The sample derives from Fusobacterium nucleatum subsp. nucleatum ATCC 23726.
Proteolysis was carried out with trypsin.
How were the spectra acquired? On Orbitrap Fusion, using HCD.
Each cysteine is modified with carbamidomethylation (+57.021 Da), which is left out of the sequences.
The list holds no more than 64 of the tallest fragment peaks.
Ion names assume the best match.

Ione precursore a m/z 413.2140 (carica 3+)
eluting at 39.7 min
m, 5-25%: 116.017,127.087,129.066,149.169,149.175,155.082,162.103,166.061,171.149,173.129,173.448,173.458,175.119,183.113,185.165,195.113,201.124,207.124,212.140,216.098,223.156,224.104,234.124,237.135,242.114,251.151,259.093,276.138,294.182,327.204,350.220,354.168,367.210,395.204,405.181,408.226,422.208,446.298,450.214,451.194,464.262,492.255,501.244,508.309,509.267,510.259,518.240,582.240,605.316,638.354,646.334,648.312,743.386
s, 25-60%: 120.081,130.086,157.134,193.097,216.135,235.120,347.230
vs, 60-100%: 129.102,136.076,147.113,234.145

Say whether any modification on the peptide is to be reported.
Yes, it is modified: oxidation on M2.

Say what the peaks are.
y1 at 147.11 | y2 at 234.15 | y3 at 347.23 | y4 at 446.30 | b2 at 276.14 | b3 at 405.18 | y1-H2O at 129.10 | y1-NH3 at 130.09 | y2-H2O at 216.14 | y7-H2O^2 at 408.23 | b2-CH4SO at 212.14 | internal QVV at 327.20

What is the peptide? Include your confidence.
KM[Oxidation]ECQVVLSK
Match confidence: confident

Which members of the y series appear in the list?
y1, y2, y3 and y4.

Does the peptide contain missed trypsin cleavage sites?
1; cleavage was missed after K1.

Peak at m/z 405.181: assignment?
Identity of m/z 405.181: b3 - the first 3 residues (KME), charge 1+.

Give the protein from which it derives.
Oxidoreductase, NAD-binding domain protein (wlbA, D5RFG6), residues 50 to 59.